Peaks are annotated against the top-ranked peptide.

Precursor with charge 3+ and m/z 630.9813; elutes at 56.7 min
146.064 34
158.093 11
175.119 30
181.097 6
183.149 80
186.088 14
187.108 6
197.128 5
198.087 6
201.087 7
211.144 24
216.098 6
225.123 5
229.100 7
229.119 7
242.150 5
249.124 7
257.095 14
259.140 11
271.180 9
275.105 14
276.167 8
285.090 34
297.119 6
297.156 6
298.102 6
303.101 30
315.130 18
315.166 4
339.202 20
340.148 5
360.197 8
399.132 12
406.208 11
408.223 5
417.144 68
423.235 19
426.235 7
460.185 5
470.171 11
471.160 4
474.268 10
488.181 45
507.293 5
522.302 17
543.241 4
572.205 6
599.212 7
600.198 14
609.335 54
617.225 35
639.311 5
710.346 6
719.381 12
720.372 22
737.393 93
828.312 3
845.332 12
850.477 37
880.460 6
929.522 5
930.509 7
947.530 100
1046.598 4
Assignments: [(175.119, "y1"), (276.167, "y2"), (423.235, "y3"), (522.302, "y4"), (609.335, "y5"), (737.393, "y6"), (850.477, "y7"), (947.530, "y8"), (474.268, "y8++"), (1046.598, "y9"), (303.101, "b2"), (417.144, "b3"), (488.181, "b4"), (617.225, "b5"), (845.332, "b7"), (158.093, "y1-NH3"), (259.140, "y2-NH3"), (406.208, "y3-NH3"), (719.381, "y6-H2O"), (720.372, "y6-NH3"), (360.197, "y6-H2O++"), (929.522, "y8-H2O"), (930.509, "y8-NH3"), (285.090, "b2-H2O"), (399.132, "b3-H2O"), (470.171, "b4-H2O"), (599.212, "b5-H2O"), (600.198, "b5-NH3"), (828.312, "b7-NH3"), (146.064, "a1"), (275.105, "a2"), (460.185, "a4"), (183.149, "internal PI-CO"), (186.088, "internal NA"), (187.108, "internal SV"), (197.128, "internal VP"), (198.087, "internal QS-H2O"), (201.087, "internal AE"), (211.144, "internal PI"), (216.098, "internal QS"), (229.119, "internal LD"), (242.150, "internal IQ"), (249.124, "internal FT"), (297.119, "internal ENA-H2O"), (297.156, "internal QSV-H2O"), (315.130, "internal ENA"), (315.166, "internal QSV"), (339.202, "internal PIQ"), (426.235, "internal PIQS")]
Best hit: (+42.01)-MENAELDVPIQSVFTR
Match probability: 99%
Other candidates: nothing close
Modifications: acetylation on the N-terminus | Monoisotopic mass: 1889.9193 Da | Mass error: +1.5 ppm | Backbone bonds with an ion: 13 of 15 | Protein match: Thrombospondin-1 (THBS1, P07996) | Protein positions: 174-189 | Taxon: Homo sapiens | Order not fixed by the main ion series: M1-E2, L6-D7

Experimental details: Species of origin: Homo sapiens. The study profiles the proteome of extracellular vesicles (exosomes) released by four Merkel cell carcinoma cell lines, to find vesicle proteins shared across lines and linked to motility, metastasis and tumour progression. Vesicles from each cell line were analysed in a single initial run and in two further triplicate series. Experimental condition: health: Merkel cell carcinoma; material: extracellular vesicles (exosomes) from cell culture; strain: MCC13. Proteins were subjected to digestion with trypsin. Fragmentation was done with HCD.